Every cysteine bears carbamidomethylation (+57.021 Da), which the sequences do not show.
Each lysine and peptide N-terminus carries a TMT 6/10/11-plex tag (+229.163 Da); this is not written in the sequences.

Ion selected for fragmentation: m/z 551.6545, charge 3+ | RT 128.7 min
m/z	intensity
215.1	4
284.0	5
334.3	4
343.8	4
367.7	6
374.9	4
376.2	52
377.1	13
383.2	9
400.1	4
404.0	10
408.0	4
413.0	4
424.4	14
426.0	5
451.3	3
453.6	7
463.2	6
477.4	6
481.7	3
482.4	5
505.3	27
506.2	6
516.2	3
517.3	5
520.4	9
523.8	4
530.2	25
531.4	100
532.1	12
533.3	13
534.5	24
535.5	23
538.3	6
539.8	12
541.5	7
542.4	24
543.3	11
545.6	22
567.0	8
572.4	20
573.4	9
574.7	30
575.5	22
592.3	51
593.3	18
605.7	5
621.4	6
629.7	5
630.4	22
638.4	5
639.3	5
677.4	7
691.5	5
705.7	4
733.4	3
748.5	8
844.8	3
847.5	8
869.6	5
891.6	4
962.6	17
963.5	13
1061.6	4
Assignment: EIYLVDVSEK [99%]
Elemental formula: C70[13C]8H127N13[15N]2O23 | Monoisotopic mass: 1651.9438 Da | Precursor error: -1.3 ppm | Matched intensity: 51% | Source protein: Protein mono-ADP-ribosyltransferase PARP14 (PARP14, Q460N5) | Location: 956-965 | Observed mass: 1651.942 Da | Residues the ladder does not order: E1-L4
Peak annotations: y1 +K at 376.2; y2 +E at 505.3; y3 +S at 592.3; y4 +V at 691.5; y5++ +D at 404.0; y6++ +V at 453.6; b4 at 748.5; b5 +V at 847.5; b5++ at 424.4; b6 +D at 962.6; b7 +V at 1061.6; b7++ at 531.4; b8++ +S at 574.7; b9-H2O++ at 630.4; y1 13C at 377.1; y2 13C at 506.2; y3 13C at 593.3; b6 13C at 963.5

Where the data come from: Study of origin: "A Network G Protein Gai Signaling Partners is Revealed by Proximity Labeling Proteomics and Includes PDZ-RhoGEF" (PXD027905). The sample was sourced from Homo sapiens. The digest was prepared with trypsin. How were the spectra acquired? On Orbitrap Fusion, using CID. Fragment masses are of low resolution, good to about 0.5 m/z.